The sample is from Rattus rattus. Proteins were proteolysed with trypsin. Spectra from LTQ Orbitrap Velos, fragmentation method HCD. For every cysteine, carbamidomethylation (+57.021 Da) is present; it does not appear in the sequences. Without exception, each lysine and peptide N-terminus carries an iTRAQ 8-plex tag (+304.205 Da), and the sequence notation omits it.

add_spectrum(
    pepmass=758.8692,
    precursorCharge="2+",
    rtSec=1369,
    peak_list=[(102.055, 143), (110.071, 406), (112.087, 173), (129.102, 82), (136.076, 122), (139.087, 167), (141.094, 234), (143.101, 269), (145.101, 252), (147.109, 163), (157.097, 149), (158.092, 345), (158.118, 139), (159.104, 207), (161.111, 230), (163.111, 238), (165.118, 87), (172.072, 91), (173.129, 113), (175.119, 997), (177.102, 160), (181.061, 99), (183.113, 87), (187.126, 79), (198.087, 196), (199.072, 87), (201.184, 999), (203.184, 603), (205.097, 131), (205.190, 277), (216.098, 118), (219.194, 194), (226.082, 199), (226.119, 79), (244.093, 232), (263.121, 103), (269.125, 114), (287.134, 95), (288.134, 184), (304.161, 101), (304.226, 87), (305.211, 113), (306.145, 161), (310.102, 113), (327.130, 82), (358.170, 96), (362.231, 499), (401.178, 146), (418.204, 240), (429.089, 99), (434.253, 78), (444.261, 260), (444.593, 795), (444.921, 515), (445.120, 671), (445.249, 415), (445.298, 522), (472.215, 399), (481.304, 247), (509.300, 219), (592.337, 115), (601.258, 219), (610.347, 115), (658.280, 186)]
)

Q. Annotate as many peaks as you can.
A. 175.119 is y1; 304.161 is y2; 418.204 is y3; 362.231 is b1; 509.300 is b2; 610.347 is b3; 158.092 is y1-17; 287.134 is y2-17; 401.178 is y3-17; 592.337 is b3-18; 481.304 is a2; 102.055 is E immonium; 112.087 is R-17 immonium; 305.211 is intact tag

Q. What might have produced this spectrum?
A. GFTVM[Oxidation]NENER (99%)